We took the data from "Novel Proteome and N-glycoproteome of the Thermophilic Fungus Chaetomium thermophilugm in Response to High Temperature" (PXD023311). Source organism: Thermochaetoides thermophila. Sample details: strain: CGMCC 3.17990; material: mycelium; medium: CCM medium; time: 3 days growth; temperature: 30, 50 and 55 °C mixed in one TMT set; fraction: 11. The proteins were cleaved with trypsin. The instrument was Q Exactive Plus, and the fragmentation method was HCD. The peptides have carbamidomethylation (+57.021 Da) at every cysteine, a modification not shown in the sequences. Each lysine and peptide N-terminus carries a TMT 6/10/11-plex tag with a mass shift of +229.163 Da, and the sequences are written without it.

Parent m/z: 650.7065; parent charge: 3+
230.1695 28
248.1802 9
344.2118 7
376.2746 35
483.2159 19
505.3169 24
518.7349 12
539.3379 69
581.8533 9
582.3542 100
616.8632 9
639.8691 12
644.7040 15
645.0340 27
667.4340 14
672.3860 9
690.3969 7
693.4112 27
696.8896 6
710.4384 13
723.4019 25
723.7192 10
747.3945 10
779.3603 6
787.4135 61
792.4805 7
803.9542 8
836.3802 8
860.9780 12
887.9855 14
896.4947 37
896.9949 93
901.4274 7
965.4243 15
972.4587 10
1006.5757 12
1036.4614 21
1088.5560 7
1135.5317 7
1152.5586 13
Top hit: NTLNDSKVDEK
ID confidence: 99%
Mods: only the fixed ones; Molecular formula: C75[13C]12H147N18[15N]3O28; Calculated monoisotopic mass: 1949.1038 Da; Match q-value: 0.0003; Species: Chaetomium thermophilum; Measured neutral mass: 1949.098 Da
Peak assignments: 230.1695: intact tag, 344.2118: b1, 376.2746: y1, 505.3169: y2, 582.3542: y6 2+, 639.8691: y7 2+, 644.7040: p-H2O 3+, 645.0340: p-NH3 3+, 672.3860: b4, 696.8896: y8 2+, 723.4019: b9 2+, 787.4135: b5, 803.9542: y10 2+